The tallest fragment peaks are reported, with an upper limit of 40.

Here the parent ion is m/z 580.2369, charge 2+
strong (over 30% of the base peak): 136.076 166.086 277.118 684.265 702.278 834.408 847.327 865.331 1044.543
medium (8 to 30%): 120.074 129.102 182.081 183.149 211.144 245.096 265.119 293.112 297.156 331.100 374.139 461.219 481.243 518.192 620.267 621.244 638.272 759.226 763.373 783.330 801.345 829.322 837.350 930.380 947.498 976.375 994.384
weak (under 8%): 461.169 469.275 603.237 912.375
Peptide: M(ox)PESGPSYEF 98%
Modifications: oxidation on M1
Formula: C51H70N10O19S
Calculated mass: 1158.4539 Da
Share of listed intensity explained: 57%
Bonds covered: 6 of 9
Protein: ERO1-like protein alpha (ERO1A, Q96HE7)
Position in protein: 424-433
Marked peaks:
y1 +F	166.086
b2 +M(ox)P	245.096
b3 +E	374.139
b4 +S	461.169
b5 +G	518.192
b7 +PS	702.278
b9 +YE	994.384
y2-H2O	277.118
b7-H2O	684.265
b8-CH4SO	801.345
b8-H2O	847.327
b9-CH4SO	930.380
b9-H2O	976.375
int(YE-CO)	265.119
int(YE)	293.112
imm(Y)	136.076

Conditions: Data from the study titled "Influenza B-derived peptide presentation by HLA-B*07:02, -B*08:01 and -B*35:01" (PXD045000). Organism: Homo sapiens. No enzymatic digestion preceded the measurement of these peptides. Source instrument: Q Exactive.